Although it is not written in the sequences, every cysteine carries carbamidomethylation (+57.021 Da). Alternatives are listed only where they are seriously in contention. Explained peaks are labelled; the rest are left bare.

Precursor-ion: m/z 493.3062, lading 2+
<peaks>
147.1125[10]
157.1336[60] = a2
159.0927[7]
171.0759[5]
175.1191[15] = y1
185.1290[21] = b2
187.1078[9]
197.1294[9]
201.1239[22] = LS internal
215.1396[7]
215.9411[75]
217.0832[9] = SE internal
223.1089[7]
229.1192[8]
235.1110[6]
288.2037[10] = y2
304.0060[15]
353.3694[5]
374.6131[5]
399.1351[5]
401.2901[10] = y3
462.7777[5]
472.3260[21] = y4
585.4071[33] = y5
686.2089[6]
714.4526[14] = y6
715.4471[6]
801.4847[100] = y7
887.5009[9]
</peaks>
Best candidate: ALSELALLR
Posterior probability: 0.99
Mods: none; Elemental formula: C44H80N12O13; Calculated monoisotopic mass: 984.5968 Da; Precursor error: +1.1 ppm; Intensity explained: 61%; Protein match: Synaptic vesicular amine transporter (SLC18A2, Q27963); Residues: 2-10; Stretches of unproven order: A1-L2

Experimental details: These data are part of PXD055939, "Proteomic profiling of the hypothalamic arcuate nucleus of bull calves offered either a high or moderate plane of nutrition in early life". Taxonomy: Bos taurus. Conditions of this sample: material: hypothalamic arcuate nucleus. Enzymatic digestion was performed using trypsin. Instrument and fragmentation method: Q Exactive HF, HCD.